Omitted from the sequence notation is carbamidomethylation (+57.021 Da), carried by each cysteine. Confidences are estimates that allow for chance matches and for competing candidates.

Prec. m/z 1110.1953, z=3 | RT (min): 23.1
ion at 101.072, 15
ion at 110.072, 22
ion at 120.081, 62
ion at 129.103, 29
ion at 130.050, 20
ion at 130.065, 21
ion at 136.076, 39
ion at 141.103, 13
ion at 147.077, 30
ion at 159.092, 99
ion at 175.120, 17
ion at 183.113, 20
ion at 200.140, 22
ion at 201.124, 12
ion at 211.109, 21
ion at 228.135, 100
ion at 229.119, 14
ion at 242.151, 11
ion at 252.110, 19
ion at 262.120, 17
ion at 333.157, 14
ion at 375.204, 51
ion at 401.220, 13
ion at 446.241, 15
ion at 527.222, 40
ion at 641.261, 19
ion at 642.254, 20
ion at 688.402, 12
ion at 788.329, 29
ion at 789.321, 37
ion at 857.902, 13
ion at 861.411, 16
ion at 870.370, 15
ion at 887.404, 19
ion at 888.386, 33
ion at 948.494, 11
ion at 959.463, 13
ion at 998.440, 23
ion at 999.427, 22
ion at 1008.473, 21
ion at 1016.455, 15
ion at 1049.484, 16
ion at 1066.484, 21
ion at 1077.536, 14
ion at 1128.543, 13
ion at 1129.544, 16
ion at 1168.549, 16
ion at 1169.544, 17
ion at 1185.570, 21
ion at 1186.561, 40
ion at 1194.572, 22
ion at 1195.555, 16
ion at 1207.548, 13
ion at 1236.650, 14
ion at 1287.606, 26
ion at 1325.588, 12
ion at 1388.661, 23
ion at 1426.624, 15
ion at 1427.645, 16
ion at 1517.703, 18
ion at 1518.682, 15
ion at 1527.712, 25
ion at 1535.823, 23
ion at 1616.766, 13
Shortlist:
1. LNFAYDENVFKDAWVETTGLQVFNHNEQ 90%
Modified residues: none | Share of listed intensity explained: 59% | Cleavages seen: 12 of 27 | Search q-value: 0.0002 | Protein match: DNA/RNA-binding protein ALBA4 (ALBA4, A0A5K1K8Y8)
Assignments: 101.072 = imm. Q, 110.072 = imm. H, 120.081 = imm. F, 130.050 = y1-NH3, 136.076 = imm. Y, 147.077 = y1, 159.092 = imm. W, 200.140 = a2, 201.124 = int. VE-CO, 211.109 = b2-NH3, 228.135 = b2, 229.119 = int. VE, 242.151 = int. LQ, 252.110 = int. NH, 262.120 = int. NF, 333.157 = int. NFA, 375.204 = b3, 446.241 = b4, 527.222 = y4, 641.261 = y5, 788.329 = y6, 870.370 = y7-NH3, 887.404 = y7, 998.440 = y8-NH3, 1066.484 = b9, 1128.543 = y9, 1129.544 = y9 13C, 1168.549 = y10-NH3, 1169.544 = y10-NH3 13C, 1185.570 = y10, 1195.555 = b10-H2O, 1527.712 = b13

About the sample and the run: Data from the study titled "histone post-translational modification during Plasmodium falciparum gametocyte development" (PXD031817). Biological source: Plasmodium falciparum 3D7. Saponin-released gametocytes lysed in Triton buffer; histones acid-extracted (0.25 M HCl), TCA-precipitated, separated by SDS-PAGE, three gel slices digested with trypsin, chymotrypsin or elastase; NanoAcquity nanoLC coupled to Q Exactive Plus Orbitrap MS/MS. The sample: strain: 3D7; material: gametocytes; extract: acid-extracted histones, in-gel digest. Protease used: trypsin. The measurements were made on Q Exactive Plus.